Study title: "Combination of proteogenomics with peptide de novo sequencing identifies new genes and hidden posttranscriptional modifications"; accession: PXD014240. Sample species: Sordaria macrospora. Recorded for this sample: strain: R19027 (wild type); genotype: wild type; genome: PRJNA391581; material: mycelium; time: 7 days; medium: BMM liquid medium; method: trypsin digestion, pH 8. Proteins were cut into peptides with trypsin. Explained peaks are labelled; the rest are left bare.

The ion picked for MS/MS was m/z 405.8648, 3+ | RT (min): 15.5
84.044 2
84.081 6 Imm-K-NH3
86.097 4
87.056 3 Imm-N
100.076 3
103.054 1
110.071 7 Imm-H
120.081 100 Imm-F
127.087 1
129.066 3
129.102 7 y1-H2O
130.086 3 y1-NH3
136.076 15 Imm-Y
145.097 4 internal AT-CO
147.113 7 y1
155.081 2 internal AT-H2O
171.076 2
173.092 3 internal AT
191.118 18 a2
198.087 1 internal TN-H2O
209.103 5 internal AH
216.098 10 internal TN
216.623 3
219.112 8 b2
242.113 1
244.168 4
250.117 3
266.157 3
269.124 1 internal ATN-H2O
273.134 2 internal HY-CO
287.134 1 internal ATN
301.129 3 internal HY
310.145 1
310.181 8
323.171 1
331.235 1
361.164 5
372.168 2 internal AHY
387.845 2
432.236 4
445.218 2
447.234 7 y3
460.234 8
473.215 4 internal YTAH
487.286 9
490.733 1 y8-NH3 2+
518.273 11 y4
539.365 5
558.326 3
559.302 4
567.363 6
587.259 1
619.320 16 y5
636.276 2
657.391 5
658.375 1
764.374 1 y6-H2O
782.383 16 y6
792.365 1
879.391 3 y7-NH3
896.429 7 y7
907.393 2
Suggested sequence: FATNYTAHYK, 99%
Calculated monoisotopic mass: 1214.5720 Da
Mass error: +0.5 ppm
Explained intensity: 73%
Cleavages seen: 7 of 9
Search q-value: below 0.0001
Species: Sordaria macrospora
Observed mass: 1214.573 Da
Probable co-eluting peptide: RGM(ox)VVVAPGSVK/3 at m/z 405.90, with b3 361.164, b4 460.234, y5 487.286, y6 558.326, b5 559.302, y7 657.391, b6 658.375